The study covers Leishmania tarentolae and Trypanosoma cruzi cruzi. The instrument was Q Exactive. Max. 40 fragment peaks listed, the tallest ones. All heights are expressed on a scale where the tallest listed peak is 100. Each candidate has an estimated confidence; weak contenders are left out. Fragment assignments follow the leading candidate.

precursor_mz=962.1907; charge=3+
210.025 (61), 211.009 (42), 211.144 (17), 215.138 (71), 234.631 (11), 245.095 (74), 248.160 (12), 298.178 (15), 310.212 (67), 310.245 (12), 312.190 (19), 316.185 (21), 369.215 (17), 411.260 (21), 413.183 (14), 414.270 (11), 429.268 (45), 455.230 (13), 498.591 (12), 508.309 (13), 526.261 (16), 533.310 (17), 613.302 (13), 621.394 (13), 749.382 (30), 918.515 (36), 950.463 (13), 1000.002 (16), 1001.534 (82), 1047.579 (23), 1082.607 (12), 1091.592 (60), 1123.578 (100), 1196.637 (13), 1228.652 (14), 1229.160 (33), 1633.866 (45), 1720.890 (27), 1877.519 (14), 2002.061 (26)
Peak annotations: none
Match: unidentified